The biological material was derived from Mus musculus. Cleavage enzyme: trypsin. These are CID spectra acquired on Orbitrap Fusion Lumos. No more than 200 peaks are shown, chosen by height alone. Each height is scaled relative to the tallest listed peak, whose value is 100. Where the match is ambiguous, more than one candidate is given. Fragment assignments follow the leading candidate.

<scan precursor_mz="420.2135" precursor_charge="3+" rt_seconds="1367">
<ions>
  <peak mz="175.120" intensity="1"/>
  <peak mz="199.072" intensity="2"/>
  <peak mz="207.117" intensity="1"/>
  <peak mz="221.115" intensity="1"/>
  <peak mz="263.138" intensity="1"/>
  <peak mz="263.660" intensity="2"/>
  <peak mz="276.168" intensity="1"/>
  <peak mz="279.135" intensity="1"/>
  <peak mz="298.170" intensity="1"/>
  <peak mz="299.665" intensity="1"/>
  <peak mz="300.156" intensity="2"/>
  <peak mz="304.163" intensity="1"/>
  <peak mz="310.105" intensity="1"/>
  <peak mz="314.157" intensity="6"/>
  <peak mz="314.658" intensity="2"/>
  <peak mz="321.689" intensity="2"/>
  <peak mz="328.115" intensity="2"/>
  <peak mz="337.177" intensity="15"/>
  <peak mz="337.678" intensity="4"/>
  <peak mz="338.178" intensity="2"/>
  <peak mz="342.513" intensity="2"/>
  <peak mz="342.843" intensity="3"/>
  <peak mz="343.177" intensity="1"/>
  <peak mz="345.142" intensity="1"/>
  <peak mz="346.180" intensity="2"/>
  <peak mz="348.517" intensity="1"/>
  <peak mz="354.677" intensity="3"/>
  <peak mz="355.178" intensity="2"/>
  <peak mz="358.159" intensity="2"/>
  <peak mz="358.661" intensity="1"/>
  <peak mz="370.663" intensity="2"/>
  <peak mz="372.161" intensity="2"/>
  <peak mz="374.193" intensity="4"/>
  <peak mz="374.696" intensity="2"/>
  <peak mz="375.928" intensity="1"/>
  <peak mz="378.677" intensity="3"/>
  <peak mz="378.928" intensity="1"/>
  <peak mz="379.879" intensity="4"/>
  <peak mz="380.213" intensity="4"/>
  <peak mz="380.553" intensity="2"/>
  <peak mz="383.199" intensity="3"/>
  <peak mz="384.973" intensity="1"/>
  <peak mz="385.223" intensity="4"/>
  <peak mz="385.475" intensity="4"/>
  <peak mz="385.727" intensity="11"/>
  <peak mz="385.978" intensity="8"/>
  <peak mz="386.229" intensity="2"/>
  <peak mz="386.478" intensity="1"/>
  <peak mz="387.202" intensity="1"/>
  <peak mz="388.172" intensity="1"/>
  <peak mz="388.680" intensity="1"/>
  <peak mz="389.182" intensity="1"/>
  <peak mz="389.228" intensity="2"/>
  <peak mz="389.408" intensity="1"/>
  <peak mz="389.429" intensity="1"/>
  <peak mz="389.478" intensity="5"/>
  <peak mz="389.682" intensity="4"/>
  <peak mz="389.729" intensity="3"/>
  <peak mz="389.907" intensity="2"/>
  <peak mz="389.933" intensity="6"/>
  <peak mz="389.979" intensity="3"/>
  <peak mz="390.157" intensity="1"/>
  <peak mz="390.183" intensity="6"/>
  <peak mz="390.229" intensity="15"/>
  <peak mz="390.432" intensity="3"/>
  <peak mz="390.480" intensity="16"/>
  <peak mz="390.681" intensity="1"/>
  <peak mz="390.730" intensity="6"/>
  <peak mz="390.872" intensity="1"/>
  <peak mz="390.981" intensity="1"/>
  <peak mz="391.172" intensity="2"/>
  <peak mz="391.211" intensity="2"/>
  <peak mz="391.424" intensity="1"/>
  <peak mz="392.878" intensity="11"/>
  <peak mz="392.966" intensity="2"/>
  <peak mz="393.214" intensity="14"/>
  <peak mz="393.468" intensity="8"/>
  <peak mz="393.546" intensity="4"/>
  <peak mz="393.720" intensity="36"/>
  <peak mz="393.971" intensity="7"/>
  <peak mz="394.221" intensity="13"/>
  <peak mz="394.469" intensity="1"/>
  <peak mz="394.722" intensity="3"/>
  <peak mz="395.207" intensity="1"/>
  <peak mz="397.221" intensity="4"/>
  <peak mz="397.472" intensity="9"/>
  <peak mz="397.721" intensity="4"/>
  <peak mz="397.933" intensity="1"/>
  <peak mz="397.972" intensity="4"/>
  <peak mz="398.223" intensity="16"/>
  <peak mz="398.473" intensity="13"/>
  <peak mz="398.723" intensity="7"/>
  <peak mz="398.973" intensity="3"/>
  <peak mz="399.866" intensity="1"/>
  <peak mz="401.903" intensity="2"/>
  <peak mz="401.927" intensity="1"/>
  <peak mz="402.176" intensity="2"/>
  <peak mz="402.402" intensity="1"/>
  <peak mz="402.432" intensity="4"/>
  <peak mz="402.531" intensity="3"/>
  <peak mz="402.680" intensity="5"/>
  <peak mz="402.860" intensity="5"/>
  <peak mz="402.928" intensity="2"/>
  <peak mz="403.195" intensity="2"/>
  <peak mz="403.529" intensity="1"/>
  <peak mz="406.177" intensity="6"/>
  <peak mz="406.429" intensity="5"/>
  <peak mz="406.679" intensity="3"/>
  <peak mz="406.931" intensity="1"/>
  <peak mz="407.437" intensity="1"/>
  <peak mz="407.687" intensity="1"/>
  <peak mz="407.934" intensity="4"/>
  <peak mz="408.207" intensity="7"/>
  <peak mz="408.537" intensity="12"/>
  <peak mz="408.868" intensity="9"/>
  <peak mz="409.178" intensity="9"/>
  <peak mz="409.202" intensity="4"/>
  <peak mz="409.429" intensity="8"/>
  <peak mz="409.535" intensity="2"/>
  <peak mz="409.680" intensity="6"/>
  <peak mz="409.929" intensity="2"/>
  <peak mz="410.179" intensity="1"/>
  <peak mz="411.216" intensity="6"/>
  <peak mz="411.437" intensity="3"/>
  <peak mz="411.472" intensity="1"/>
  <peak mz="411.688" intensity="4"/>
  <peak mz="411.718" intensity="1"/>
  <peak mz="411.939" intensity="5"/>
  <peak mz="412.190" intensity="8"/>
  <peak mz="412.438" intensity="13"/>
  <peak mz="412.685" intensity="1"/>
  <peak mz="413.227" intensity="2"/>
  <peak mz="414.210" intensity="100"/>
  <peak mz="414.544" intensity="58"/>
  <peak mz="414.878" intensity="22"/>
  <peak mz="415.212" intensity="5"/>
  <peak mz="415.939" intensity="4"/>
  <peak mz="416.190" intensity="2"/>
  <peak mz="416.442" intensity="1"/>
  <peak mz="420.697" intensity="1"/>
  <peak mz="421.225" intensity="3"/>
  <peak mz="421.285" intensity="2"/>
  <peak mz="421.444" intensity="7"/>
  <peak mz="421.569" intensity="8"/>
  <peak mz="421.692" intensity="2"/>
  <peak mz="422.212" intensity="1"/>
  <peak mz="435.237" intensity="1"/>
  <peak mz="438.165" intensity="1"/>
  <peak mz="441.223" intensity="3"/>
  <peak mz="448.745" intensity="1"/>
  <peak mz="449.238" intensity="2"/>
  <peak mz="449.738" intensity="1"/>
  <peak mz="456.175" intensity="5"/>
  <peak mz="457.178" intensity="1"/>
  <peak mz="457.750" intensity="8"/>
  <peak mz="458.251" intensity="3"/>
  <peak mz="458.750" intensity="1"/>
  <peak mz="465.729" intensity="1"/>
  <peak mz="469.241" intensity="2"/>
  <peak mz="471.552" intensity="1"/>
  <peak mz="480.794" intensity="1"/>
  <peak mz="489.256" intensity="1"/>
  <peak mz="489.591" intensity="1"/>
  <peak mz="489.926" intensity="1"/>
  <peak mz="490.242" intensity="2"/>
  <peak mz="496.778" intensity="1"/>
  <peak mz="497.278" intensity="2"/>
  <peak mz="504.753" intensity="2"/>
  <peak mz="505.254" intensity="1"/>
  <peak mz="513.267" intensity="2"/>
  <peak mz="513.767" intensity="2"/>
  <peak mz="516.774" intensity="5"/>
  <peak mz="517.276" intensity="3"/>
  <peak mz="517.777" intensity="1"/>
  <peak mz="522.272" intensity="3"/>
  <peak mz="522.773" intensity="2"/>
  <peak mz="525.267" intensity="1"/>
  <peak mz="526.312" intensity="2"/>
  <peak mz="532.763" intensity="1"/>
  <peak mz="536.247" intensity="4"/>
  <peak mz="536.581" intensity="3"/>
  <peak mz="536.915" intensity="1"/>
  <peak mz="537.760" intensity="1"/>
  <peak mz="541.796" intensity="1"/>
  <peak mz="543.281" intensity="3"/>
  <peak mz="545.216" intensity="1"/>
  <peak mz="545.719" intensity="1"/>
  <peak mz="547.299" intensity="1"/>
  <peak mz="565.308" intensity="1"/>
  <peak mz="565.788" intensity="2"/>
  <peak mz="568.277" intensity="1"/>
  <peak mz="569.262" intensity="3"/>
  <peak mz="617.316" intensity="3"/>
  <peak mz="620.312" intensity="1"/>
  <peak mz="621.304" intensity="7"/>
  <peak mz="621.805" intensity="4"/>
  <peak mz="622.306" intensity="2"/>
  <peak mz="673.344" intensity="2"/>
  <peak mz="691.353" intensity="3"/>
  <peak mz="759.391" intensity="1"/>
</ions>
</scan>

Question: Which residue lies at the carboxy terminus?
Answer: Arginine, i.e. R.

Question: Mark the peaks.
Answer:
ion	m/z
y1 +R	175.120
y2 +T	276.168
y3 +H	413.227
y3 2+	207.117
y4 +I	526.312
y4 2+	263.660
y5 +M[+15.9949]	673.344
y5 2+	337.177
y6 2+ +L	393.720
y7 2+ +Q	457.750
y8 2+ +E	522.272
y8 3+	348.517
y9 2+ +S	565.788
b3 +QSE	345.142
y7-H2O 2+	448.745
y7-NH3 2+	449.238
y8-H2O 2+	513.267
b2-NH3	199.072
b3-NH3	328.115
b4-NH3	456.175
b5-H2O	568.277
b5-NH3	569.262
parent-H2O 3+	414.210
y5 2+ isotope	337.678
y5 2+ 2nd isotope	338.178
y6 2+ isotope	394.221
y6 2+ 2nd isotope	394.722
parent-H2O 3+ isotope	414.544
parent-H2O 3+ 2nd isotope	414.878
parent-H2O 3+ 3rd isotope	415.212
y7-NH3 2+ isotope	449.738
b4-NH3 isotope	457.178
y7 2+ isotope	458.251
y7 2+ 2nd isotope	458.750
y8-H2O 2+ isotope	513.767
y8 2+ isotope	522.773

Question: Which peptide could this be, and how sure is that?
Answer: QSEQLM[+15.9949]IHTR, probability 99%